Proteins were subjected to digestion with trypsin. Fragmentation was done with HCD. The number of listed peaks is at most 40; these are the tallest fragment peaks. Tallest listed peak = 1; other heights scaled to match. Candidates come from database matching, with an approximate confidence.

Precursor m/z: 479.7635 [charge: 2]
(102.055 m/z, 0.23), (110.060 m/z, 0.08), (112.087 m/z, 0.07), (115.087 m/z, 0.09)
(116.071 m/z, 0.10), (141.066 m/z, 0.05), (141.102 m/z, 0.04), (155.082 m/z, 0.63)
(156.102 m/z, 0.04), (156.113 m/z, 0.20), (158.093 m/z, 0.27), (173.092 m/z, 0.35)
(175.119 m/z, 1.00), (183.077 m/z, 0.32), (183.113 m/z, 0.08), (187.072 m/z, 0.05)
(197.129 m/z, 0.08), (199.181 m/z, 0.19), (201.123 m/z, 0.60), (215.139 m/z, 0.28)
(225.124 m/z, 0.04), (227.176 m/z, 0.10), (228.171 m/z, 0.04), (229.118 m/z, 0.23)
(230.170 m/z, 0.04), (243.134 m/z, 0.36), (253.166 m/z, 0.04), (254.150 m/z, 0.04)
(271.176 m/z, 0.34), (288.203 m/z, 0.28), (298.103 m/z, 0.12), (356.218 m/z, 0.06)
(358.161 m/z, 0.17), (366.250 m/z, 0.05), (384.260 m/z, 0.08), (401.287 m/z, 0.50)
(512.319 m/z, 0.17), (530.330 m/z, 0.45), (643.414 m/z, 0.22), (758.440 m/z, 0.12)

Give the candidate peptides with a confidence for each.
EADLELLR (prob. 99%)

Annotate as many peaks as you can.
102.055 -> a1 | 112.087 -> immonium R-NH3 | 158.093 -> y1-NH3 | 173.092 -> a2 | 175.119 -> y1 | 183.077 -> b2-H2O | 187.072 -> int(AD) | 199.181 -> int(LL-CO) | 201.123 -> int(DL-CO) | 215.139 -> int(LE-CO) | 225.124 -> int(LE-H2O) | 227.176 -> int(LL) | 229.118 -> int(DL) | 243.134 -> int(LE) | 271.176 -> y2-NH3 | 288.203 -> y2 | 298.103 -> b3-H2O | 356.218 -> int(LEL) | 358.161 -> int(DLE) | 384.260 -> y3-NH3 | 401.287 -> y3 | 512.319 -> y4-H2O | 530.330 -> y4 | 643.414 -> y5 | 758.440 -> y6

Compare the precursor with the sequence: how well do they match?
From the calculated m/z, 479.7638, an error of -0.7 ppm follows.

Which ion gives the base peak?
The peak at m/z 175.119 belongs to y1, i.e. the last residue (R), charge 1+.